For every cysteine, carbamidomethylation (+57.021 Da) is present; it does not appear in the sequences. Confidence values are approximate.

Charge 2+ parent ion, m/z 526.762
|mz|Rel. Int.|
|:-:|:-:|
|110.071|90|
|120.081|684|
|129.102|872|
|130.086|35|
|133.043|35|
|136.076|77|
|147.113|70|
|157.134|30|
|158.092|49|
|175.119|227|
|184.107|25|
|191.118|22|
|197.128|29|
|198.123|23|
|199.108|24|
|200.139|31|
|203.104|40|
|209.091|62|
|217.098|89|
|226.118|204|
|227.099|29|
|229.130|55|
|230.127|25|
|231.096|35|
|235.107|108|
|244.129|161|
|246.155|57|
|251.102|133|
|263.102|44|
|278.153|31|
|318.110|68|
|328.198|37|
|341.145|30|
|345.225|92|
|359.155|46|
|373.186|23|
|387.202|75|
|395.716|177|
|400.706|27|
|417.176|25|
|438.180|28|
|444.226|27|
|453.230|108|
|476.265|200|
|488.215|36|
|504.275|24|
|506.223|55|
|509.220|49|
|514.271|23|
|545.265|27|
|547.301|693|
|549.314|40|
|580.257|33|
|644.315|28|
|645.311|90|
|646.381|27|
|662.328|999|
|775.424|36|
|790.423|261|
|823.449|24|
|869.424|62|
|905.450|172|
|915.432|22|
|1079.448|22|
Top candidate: FDKDAMVAR [0.99]
Molecular formula: C45H73N13O14S
Theoretical neutral mass: 1051.5121 Da
Backbone bonds with an ion: 8 of 8
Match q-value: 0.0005
Stretches of unproven order: none
Annotation: immonium F (120.081); y1-NH3 (158.092); y1 (175.119); y2-NH3 (229.130); a2 (235.107); internal DK (244.129); y2 (246.155); b2 (263.102); internal DAM (318.110); y3-NH3 (328.198); y3 (345.225); internal DKD (359.155); b3-H2O (373.186); y7-NH3++ (387.202); y7++ (395.716); internal DAMV (417.176); y8-H2O++ (444.226); y8++ (453.230); y4 (476.265); b4-H2O (488.215); b4 (506.223); y5 (547.301); y6-H2O (644.315); y6 (662.328); y7 (790.423); y8 (905.450)

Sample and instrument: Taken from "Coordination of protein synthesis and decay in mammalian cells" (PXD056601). Taxon: Mus musculus. The protease here was trypsin. Spectra were recorded on Orbitrap Exploris 480 using HCD fragmentation.